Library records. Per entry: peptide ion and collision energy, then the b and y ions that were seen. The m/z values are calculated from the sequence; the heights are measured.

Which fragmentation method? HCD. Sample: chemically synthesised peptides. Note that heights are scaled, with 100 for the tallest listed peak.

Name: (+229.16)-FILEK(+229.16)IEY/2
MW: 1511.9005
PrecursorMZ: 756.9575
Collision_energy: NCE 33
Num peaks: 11
377.239 41 b1
490.323 31 b2
545.357 47 b5^2
601.899 51 b6^2
603.407 18 b3
666.421 100 b7^2
732.449 22 b4
781.466 19 y4
910.508 15 y5
1023.592 23 y6
1136.676 21 y7

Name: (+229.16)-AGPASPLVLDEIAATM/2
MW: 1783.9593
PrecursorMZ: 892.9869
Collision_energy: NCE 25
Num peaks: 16
150.058 3 y1
251.106 21 y2
301.207 5 b1
322.143 5 y3
393.180 5 y4
506.264 3 y5
526.319 13 b4
613.351 62 b5
823.488 36 b7
922.556 100 b8
1035.640 38 b9
1150.667 15 b10
1279.710 31 b11
1392.794 18 b12
1463.831 8 b13
1534.868 3 b14

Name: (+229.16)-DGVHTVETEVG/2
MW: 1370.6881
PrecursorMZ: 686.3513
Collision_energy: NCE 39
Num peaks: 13
175.108 5 y2
345.197 23 b1
370.200 100 b5^2
402.219 12 b2
419.735 17 b6^2
484.256 35 b7^2
501.287 57 b3
534.780 7 b8^2
599.301 3 b9^2
638.346 29 b4
739.394 11 b5
838.462 4 b6
967.505 4 b7

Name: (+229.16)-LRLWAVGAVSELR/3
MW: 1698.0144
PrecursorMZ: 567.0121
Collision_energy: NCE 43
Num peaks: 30
175.119 73 y1
250.181 31 b2^2
288.203 100 y2
306.723 5 b3^2
343.254 10 b1
399.763 13 b4^2
417.246 4 y3
435.282 17 b5^2
484.816 8 b6^2
499.355 5 b2
504.278 22 y4
513.327 36 b7^2
548.845 56 b8^2
598.379 21 b9^2
603.346 12 y5
612.439 2 b3
641.895 14 b10^2
674.383 8 y6
706.417 8 b11^2
731.405 46 y7
762.959 2 b12^2
798.519 3 b4
830.473 15 y8
869.556 5 b5
901.510 12 y9
968.624 2 b6
1025.646 4 b7
1087.589 5 y10
1096.683 7 b8
1200.674 3 y11

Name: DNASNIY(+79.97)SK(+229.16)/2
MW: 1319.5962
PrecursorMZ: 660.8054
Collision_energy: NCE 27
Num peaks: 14
230.077 32 b2
301.114 27 b3
376.276 16 y1
388.146 9 b4
410.214 9 y4^2
463.308 43 y2
467.236 17 y5^2
510.752 16 y6^2
546.270 11 y7^2
615.273 17 b6
706.337 100 y3
819.422 25 y4
933.464 23 y5
1020.496 14 y6

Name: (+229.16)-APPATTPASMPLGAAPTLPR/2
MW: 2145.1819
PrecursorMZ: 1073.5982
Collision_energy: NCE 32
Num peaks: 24
175.119 1 y1
272.172 3 y2
301.207 36 b1
398.260 5 b2
566.350 4 b4
583.356 5 y5
654.393 2 y6
667.398 5 b5
768.445 7 b6
782.452 2 y8
874.972 3 y18^2
923.498 100 y19^2
936.535 1 b8
992.589 12 y10
1023.567 2 b9
1123.629 2 y11
1154.608 3 b10
1210.661 2 y12
1281.698 1 y13
1378.751 14 y14
1479.799 3 y15
1563.840 1 b15
1748.936 1 y18
1845.989 4 y19

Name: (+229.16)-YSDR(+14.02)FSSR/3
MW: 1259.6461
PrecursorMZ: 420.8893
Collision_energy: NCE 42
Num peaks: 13
175.119 100 y1
262.151 27 y2
333.688 88 y5^2
349.183 93 y3
383.208 13 b4^2
391.201 12 y6^2
393.234 73 b1
434.717 29 y7^2
456.742 3 b5^2
480.266 49 b2
496.251 70 y4
500.258 15 b6^2
595.292 100 b3

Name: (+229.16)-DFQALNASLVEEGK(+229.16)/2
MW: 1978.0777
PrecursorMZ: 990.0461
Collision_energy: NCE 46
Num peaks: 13
345.197 100 b1
376.276 11 y1
433.297 23 y2
492.266 31 b2
562.340 8 y3
620.324 49 b3
691.361 30 b4
790.451 3 y5
804.445 9 b5
903.535 1 y6
918.488 7 b6
989.525 3 b7
1076.557 2 b8

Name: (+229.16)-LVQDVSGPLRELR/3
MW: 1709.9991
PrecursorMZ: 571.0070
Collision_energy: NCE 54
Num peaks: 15
175.119 64 y1
288.203 47 y2
343.254 100 b1
392.245 3 y6^2
417.246 10 y3
420.756 2 y7^2
442.323 58 b2
464.272 3 y8^2
513.806 5 y9^2
570.381 17 b3
635.349 1 y11^2
685.408 39 b4
784.477 2 b5
871.509 2 b6
928.530 1 b7